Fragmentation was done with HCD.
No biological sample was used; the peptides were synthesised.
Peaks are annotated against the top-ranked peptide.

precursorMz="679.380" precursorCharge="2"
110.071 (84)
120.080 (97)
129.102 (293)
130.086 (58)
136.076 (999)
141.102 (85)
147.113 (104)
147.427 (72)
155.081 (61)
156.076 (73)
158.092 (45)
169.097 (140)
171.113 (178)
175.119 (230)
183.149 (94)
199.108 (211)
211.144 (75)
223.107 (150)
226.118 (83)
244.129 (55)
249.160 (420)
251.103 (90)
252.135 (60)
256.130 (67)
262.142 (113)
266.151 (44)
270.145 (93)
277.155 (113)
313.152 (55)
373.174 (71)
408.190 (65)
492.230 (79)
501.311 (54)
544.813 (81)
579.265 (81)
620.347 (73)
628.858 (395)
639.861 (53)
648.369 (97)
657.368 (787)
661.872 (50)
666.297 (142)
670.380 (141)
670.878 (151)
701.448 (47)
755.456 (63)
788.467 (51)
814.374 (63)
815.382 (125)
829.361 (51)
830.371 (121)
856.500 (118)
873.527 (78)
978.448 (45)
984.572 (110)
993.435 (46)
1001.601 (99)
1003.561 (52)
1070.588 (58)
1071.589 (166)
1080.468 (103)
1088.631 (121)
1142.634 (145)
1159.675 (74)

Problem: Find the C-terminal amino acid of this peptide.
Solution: R = arginine.

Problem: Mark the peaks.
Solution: 628.858 (y(13)++) | 175.119 (y(1)+) | 199.108 (b(2)+) | 171.113 (a(2)+) | 1071.589 (y(11)-NH3+) | 670.878 (precursor-H2O++ 13C) | 1142.634 (y(12)-NH3+) | 670.380 (precursor-H2O++) | 1088.631 (y(11)+) | 856.500 (y(8)-NH3+) | 984.572 (y(10)-NH3+) | 270.145 (b(3)+) | 226.118 (int. ATA-H2O) | 544.813 (y(11)++) | 873.527 (y(8)+) | 620.347 (y(13)-NH3++) | 256.130 (int. PAS) | 755.456 (y(7)-NH3+) | 252.135 (b(3)-H2O+) | 244.129 (int. ATA) | 313.152 (int. PASG) | 701.448 (y(6)+) | 158.092 (y(1)-NH3+)

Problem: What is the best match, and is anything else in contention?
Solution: TPASGATASLGRLR (very high)